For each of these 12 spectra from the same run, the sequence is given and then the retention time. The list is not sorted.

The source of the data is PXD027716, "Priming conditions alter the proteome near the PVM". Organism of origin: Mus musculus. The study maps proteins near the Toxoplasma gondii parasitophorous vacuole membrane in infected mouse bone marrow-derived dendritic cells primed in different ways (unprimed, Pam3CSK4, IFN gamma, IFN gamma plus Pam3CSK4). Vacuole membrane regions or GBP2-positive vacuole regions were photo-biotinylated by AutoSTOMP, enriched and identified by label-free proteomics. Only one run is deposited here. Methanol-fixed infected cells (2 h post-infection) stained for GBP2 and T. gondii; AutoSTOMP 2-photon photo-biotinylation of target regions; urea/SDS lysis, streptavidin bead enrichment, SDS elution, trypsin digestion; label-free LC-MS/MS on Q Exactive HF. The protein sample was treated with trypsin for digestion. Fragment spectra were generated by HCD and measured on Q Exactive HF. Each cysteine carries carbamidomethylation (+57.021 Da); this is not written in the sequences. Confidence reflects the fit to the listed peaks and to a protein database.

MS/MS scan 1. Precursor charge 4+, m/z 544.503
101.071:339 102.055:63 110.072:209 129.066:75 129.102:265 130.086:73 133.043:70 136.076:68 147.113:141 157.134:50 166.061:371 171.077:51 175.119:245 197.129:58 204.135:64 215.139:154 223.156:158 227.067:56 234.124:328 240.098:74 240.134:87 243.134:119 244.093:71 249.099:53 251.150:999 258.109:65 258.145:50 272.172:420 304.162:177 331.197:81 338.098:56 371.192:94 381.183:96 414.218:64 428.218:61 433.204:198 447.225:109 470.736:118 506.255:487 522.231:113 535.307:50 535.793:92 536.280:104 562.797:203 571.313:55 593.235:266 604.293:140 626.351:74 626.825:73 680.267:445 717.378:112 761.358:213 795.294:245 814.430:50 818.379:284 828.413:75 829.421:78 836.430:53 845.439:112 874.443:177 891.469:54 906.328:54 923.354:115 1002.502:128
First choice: IHPEASHPAAIQQDSCEER (prob. 99%)
Annotation: 251.15 -> b2, 506.26 -> b10(2+), 680.27 -> y5, 101.07 -> imm Q, 593.24 -> y4, 795.29 -> y6, 175.12 -> y1, 110.07 -> imm H, 562.80 -> b11(2+), 433.20 -> y3, 304.16 -> y2, 223.16 -> a2, 470.74 -> b9(2+), 923.35 -> y7, 522.23 -> int PEASH, 240.13 -> int PAA, 626.83 -> b12(2+), 244.09 -> int QD, 133.04 -> imm C(cam), 102.06 -> imm E, 906.33 -> y7-NH3
RT (min): 22.6

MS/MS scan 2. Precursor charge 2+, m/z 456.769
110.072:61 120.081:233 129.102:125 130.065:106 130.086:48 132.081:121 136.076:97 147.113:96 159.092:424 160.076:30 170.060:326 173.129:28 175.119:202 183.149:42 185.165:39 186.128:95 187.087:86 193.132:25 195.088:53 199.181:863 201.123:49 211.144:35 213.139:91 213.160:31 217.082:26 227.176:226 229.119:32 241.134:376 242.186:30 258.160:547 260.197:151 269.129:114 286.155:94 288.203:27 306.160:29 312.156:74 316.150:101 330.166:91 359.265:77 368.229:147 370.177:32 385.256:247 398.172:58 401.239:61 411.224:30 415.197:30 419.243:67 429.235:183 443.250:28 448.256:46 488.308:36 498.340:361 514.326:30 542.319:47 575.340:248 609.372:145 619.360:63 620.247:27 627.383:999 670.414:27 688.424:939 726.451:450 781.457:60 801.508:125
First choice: WVELPIR (prob. 99%)
Annotation: 627.38 -> y5, 258.16 -> a2, 726.45 -> y6, 159.09 -> imm W, 498.34 -> y4, 385.26 -> y3, 175.12 -> y1, 368.23 -> y3-NH3, 609.37 -> y5-H2O, 286.16 -> b2, 448.26 -> precursor-NH3(2+), 415.20 -> b3, 288.20 -> y2
RT (min): 51.7

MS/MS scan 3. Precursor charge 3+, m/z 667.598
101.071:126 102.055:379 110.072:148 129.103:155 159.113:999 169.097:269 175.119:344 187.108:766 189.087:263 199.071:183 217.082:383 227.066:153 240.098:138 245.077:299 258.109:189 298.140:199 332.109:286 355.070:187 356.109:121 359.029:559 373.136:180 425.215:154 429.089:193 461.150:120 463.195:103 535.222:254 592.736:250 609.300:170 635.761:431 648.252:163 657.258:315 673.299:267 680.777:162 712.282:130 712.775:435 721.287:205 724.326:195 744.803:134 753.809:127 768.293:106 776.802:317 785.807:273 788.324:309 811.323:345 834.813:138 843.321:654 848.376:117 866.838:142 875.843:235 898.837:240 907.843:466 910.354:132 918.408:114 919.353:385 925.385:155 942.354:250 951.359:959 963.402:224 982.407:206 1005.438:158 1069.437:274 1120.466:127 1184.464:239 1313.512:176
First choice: VSEDEQEDSGHDTM(ox)SYR (prob. 99%)
Annotation: 159.11 -> a2, 951.36 -> y16(2+), 187.11 -> b2, 843.32 -> y14(2+), 907.84 -> y15(2+), 712.78 -> y12-NH3(2+), 217.08 -> int SE, 102.06 -> imm E, 811.32 -> y14-CH4SO(2+), 175.12 -> y1, 776.80 -> y13-H2O(2+), 657.26 -> y11(2+), 788.32 -> y6, 245.08 -> int ED, 332.11 -> int SED, 1069.44 -> y9, 785.81 -> y13(2+), 169.10 -> b2-H2O, 673.30 -> y5, 189.09 -> int SE-CO, 535.22 -> y9(2+), 942.35 -> y16-H2O(2+), 592.74 -> y10(2+), 898.84 -> y15-H2O(2+), 1184.46 -> y10, 875.84 -> y15-CH4SO(2+), 982.41 -> y8, 721.29 -> y12(2+), 298.14 -> b3-H2O, 724.33 -> y6-CH4SO, 258.11 -> int EQ, 199.07 -> int SE-H2O, 373.14 -> int DEQ, 1313.51 -> y11, 609.30 -> y5-CH4SO, 648.25 -> y11-H2O(2+), 1005.44 -> y9-CH4SO, 925.39 -> y7, 425.22 -> y3, 227.07 -> int ED-H2O, 110.07 -> imm H, 834.81 -> y14-NH3(2+), 240.10 -> int EQ-H2O, 712.28 -> y12-H2O(2+), 753.81 -> y13-CH4SO(2+), 1120.47 -> y10-CH4SO, 101.07 -> imm Q, 461.15 -> int SEDE, 918.41 -> y8-CH4SO, 463.20 -> y7(2+)
RT (min): 20.7

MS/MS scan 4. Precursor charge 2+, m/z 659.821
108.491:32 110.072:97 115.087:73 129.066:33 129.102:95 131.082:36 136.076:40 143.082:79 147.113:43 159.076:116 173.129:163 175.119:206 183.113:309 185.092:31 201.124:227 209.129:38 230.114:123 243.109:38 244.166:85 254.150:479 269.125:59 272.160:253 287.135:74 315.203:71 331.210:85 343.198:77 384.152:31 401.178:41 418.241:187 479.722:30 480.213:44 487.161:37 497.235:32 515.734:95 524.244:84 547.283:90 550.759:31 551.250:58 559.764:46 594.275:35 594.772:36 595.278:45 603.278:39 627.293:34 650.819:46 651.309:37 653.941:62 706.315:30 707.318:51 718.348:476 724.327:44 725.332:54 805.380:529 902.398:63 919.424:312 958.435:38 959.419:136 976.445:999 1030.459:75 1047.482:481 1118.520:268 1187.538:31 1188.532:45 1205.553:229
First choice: ISAAGNSGNESGVR (prob. 99%)
Annotation: 976.45 -> y10, 805.38 -> y8, 1047.48 -> y11, 254.15 -> b3-H2O, 718.35 -> y7, 919.42 -> y9, 183.11 -> b2-H2O, 1118.52 -> y12, 272.16 -> b3, 1205.55 -> y13, 201.12 -> b2, 175.12 -> y1, 418.24 -> y4, 173.13 -> a2, 959.42 -> y10-NH3, 230.11 -> int SAA, 159.08 -> int SA, 515.73 -> y11-NH3(2+), 547.28 -> y5, 244.17 -> a3, 331.21 -> y3, 524.24 -> y11(2+), 143.08 -> int AA, 343.20 -> b4, 1030.46 -> y11-NH3, 287.14 -> int SAAG, 115.09 -> int AA-CO, 315.20 -> a4, 902.40 -> y9-NH3, 551.25 -> y12-NH3(2+), 650.82 -> precursor-H2O(2+), 559.76 -> y12(2+), 1188.53 -> y13-NH3, 595.28 -> y13-NH3(2+) M+1, 480.21 -> y10-NH3(2+), 603.28 -> y13(2+), 958.44 -> y10-H2O, 243.11 -> int AGN, 651.31 -> precursor-NH3(2+), 131.08 -> int SA-CO, 594.77 -> y13-NH3(2+), 594.28 -> y13-H2O(2+), 129.07 -> int AG, 497.24 -> b6-NH3, 1187.54 -> y13-H2O, 550.76 -> y12-H2O(2+), 479.72 -> y10-H2O(2+)
RT (min): 19.0

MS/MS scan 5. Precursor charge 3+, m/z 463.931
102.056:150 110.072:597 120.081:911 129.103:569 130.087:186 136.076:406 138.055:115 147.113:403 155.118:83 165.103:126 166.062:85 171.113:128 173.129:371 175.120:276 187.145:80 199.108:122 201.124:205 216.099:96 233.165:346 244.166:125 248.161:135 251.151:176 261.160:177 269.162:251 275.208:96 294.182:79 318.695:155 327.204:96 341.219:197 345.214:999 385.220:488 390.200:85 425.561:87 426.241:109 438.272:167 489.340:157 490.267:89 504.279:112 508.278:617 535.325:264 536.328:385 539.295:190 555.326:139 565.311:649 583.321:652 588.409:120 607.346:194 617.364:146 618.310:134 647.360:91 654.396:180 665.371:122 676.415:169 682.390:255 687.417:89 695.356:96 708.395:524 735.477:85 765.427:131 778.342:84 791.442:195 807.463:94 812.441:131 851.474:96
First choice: RVEPTVTVYPTK (prob. 99%)
Annotation: 345.21 -> y3, 583.32 -> b5, 565.31 -> b5-H2O, 508.28 -> y4, 129.10 -> y1-H2O, 708.40 -> y6, 385.22 -> b3, 136.08 -> imm Y, 147.11 -> y1, 173.13 -> int TV-CO, 682.39 -> b6, 201.12 -> int TV, 607.35 -> y5, 130.09 -> y1-NH3, 654.40 -> a6, 102.06 -> imm E, 555.33 -> a5, 248.16 -> y2, 765.43 -> b7-H2O, 171.11 -> int PT-CO, 199.11 -> int PT, 327.20 -> y3-H2O, 807.46 -> y7, 490.27 -> y4-H2O
RT (min): 30.2

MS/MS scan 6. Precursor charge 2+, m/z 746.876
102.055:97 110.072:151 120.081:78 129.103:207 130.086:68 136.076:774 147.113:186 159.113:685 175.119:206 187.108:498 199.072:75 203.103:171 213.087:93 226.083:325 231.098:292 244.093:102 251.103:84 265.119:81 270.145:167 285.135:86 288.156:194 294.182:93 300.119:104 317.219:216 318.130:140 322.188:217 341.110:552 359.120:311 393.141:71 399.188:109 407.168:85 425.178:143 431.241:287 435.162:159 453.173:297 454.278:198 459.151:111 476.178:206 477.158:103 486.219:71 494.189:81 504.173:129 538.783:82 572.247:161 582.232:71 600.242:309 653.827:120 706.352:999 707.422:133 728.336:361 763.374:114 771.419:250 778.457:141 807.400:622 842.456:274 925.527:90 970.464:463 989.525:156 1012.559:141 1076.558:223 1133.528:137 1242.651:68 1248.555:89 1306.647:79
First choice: SVTESFAGM(ox)IHGLK (prob. 99%)
Annotation: 159.11 -> a2, 187.11 -> b2, 842.46 -> y8, 771.42 -> y7, 1076.56 -> y10, 317.22 -> y3, 129.10 -> y1-H2O, 454.28 -> y4, 288.16 -> b3, 147.11 -> y1, 270.15 -> b3-H2O, 989.53 -> y9, 110.07 -> imm H, 1012.56 -> y10-CH4SO, 778.46 -> y8-CH4SO, 318.13 -> int TES, 707.42 -> y7-CH4SO, 653.83 -> y12(2+), 399.19 -> b4-H2O, 300.12 -> int TES-H2O, 102.06 -> imm E, 925.53 -> y9-CH4SO, 538.78 -> y10(2+), 1306.65 -> y12, 120.08 -> imm F, 486.22 -> b5-H2O, 1242.65 -> y12-CH4SO, 130.09 -> y1-NH3
Probable co-eluting peptide: ENDYYTPTGEFR, 2+, precursor 746.32. Ions: 175.12 -> y1, 244.09 -> b2, 322.19 -> y2, 359.12 -> b3, 706.35 -> y6, 807.40 -> y7, 970.46 -> y8, 1133.53 -> y9, 1248.56 -> y10
RT (min): 42.5

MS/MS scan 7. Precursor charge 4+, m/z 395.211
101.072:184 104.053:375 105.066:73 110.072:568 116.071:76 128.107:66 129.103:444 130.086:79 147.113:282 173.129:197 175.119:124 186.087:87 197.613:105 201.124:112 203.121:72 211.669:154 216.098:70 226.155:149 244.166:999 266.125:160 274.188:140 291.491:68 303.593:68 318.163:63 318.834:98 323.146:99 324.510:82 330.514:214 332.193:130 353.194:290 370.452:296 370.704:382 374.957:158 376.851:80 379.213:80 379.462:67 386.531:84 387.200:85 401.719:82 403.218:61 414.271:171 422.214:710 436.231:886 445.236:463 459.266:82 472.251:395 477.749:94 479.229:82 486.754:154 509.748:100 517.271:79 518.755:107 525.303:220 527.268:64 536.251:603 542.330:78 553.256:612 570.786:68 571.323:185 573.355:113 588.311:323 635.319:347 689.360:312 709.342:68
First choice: HKRPGEPSM(ox)QGIPK (prob. 99%)
Annotation: 244.17 -> y2, 436.23 -> b8-H2O(2+), 110.07 -> imm H, 445.24 -> b8(2+), 129.10 -> y1-H2O, 104.05 -> imm M, 689.36 -> y6, 353.19 -> b6(2+), 147.11 -> y1, 525.30 -> y5-NH3, 101.07 -> imm Q, 414.27 -> y4, 226.16 -> y2-H2O, 518.76 -> b9(2+), 509.75 -> b9-H2O(2+), 401.72 -> b7(2+), 379.21 -> precursor-CH4SO(4+), 130.09 -> y1-NH3, 542.33 -> y5, 203.12 -> b3-NH3(2+), 379.46 -> precursor-CH4SO(4+) M+1
RT (min): 16.2

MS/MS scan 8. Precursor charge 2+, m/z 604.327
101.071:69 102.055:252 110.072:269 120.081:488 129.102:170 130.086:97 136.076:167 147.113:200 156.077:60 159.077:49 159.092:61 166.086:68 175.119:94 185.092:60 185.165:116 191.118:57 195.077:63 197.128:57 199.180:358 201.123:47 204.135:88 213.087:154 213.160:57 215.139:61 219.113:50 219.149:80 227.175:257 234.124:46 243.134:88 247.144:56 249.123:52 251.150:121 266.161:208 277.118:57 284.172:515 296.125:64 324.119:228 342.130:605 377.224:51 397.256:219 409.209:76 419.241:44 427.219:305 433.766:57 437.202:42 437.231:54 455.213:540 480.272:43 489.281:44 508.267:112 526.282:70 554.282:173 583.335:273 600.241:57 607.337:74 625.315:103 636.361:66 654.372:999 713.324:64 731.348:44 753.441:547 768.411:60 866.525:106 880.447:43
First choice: (pyro)-QTELVAWLHK (prob. 99%)
Annotation: 654.37 -> y5, 342.13 -> b3, 753.44 -> y6, 455.21 -> b4, 284.17 -> y2, 427.22 -> a4, 583.34 -> y4, 110.07 -> imm H, 102.06 -> imm E, 324.12 -> b3-H2O, 397.26 -> y3, 266.16 -> y2-H2O, 147.11 -> y1, 554.28 -> b5, 129.10 -> y1-H2O, 213.09 -> b2, 251.15 -> int LH, 185.17 -> int LV-CO, 508.27 -> int AWLH, 866.53 -> y7, 625.32 -> b6, 130.09 -> y1-NH3, 243.13 -> int EL, 101.07 -> imm Q, 195.08 -> b2-H2O, 215.14 -> int EL-CO, 159.09 -> imm W, 185.09 -> a2, 433.77 -> y7(2+), 213.16 -> int LV, 437.23 -> int WLH, 377.22 -> y6(2+), 489.28 -> y8-H2O(2+), 437.20 -> b4-H2O
RT (min): 62.0

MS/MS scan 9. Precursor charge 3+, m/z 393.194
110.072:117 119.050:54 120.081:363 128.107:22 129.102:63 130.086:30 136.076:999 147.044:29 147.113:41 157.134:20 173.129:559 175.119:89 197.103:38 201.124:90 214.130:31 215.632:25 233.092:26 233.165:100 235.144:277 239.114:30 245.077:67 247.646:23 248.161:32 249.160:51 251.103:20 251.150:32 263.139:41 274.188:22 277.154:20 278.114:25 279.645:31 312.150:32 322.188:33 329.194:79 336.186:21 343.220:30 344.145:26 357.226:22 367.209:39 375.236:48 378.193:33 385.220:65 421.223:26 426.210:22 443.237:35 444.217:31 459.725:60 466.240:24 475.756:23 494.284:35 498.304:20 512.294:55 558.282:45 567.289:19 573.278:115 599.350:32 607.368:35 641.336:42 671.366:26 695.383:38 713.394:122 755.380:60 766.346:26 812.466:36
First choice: YDEVLHM(ox)VR (prob. 99%)
Annotation: 136.08 -> imm Y, 110.07 -> imm H, 175.12 -> y1, 558.28 -> y4, 607.37 -> y5-CH4SO, 494.28 -> y4-CH4SO, 279.65 -> y4(2+), 344.15 -> int DEV, 671.37 -> y5, 421.22 -> y3, 247.65 -> y4-CH4SO(2+), 274.19 -> y2, 357.23 -> y3-CH4SO, 336.19 -> y5(2+), 251.10 -> a2
Probable co-eluting peptide: FLYNEHTVR, 3+, precursor 393.54. Ions: 375.24 -> y3, 512.29 -> y4, 641.34 -> y5, 755.38 -> y6
RT (min): 27.9

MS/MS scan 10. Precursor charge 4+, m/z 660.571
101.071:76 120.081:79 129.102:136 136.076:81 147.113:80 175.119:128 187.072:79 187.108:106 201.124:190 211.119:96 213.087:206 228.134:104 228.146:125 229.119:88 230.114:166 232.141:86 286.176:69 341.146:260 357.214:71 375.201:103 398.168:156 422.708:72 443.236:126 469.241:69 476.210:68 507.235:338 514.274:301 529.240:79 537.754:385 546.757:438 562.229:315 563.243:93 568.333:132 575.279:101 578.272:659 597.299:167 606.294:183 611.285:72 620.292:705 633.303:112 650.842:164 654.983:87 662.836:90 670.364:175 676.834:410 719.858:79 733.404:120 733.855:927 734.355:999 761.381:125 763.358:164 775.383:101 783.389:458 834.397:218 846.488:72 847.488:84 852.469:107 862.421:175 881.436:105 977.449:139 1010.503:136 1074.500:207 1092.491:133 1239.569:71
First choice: ARPPSEHSTEFLNVPDQGVAGM(ox)QR (prob. 99%)
Annotation: 734.36 -> y7, 733.86 -> b13(2+), 620.29 -> b11(2+), 578.27 -> y5, 783.39 -> b14(2+), 546.76 -> b10(2+), 676.83 -> b12(2+), 537.75 -> y10(2+), 507.24 -> y4, 514.27 -> y5-CH4SO, 341.15 -> int PDQ, 1074.50 -> y10, 213.09 -> int PD, 862.42 -> b8, 670.36 -> y7-CH4SO, 398.17 -> int PDQG, 977.45 -> y9, 1010.50 -> y10-CH4SO, 175.12 -> y1, 443.24 -> y4-CH4SO, 228.15 -> b2, 228.13 -> int LN, 375.20 -> int FLN, 775.38 -> b7, 211.12 -> b2-NH3, 654.98 -> b18(3+), 120.08 -> imm F, 529.24 -> y10-NH3(2+), 101.07 -> imm Q, 611.29 -> b11-H2O(2+), 422.71 -> b8-H2O(2+), 1239.57 -> b11
RT (min): 38.5

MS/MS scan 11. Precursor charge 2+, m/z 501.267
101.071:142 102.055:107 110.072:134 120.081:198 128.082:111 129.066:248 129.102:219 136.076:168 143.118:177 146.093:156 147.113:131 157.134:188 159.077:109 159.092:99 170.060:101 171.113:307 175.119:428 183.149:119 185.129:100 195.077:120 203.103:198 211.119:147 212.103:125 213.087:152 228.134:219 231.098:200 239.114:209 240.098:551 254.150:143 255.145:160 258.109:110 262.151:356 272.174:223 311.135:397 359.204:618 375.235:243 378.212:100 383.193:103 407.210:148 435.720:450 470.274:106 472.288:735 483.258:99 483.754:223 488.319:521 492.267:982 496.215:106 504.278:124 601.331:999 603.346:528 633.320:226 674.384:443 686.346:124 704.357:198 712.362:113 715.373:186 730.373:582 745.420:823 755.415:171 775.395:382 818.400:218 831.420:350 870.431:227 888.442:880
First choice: LGTEEISPR (prob. 99%)
Annotation: 601.33 -> y5, 492.27 -> precursor-H2O(2+), 888.44 -> y8, 472.29 -> y4, 359.20 -> y3, 435.72 -> y8-H2O(2+), 175.12 -> y1, 831.42 -> y7, 171.11 -> b2, 870.43 -> y8-H2O, 272.17 -> y2, 228.13 -> y4-NH3(2+), 231.10 -> int TE, 203.10 -> int TE-CO, 143.12 -> a2, 255.15 -> y2-NH3, 213.09 -> int TE-H2O, 407.21 -> y7-H2O(2+), 254.15 -> b3-H2O, 159.08 -> int GT, 102.06 -> imm E, 383.19 -> b4-H2O
RT (min): 28.6

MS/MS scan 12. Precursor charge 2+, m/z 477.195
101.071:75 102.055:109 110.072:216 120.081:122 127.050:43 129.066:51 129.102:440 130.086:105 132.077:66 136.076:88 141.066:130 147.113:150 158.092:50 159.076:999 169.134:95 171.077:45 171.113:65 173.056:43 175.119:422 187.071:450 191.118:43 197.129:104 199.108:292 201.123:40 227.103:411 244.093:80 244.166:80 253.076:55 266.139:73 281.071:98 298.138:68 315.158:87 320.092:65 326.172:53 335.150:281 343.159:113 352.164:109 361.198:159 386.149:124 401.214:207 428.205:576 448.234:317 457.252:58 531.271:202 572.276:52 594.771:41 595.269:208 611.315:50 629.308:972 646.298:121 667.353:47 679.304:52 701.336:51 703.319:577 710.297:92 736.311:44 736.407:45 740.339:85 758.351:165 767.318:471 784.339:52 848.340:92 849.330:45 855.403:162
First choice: DAGDM(ox)LCR (prob. 99%)
Annotation: 159.08 -> a2, 703.32 -> y6-CH4SO, 767.32 -> y6, 187.07 -> b2, 175.12 -> y1, 448.23 -> y3, 335.15 -> y2, 595.27 -> y4, 531.27 -> y4-CH4SO, 646.30 -> y5-CH4SO, 710.30 -> y5, 244.09 -> b3, 266.14 -> y4-CH4SO(2+), 298.14 -> y4(2+), 320.09 -> int GDM(ox), 158.09 -> y1-NH3
Probable co-eluting peptide: VPEPCQPK, 2+, precursor 477.74. Ions: 147.11 -> y1, 197.13 -> b2, 244.17 -> y2, 326.17 -> b3, 629.31 -> y5, 758.35 -> y6, 855.40 -> y7
RT (min): 20.1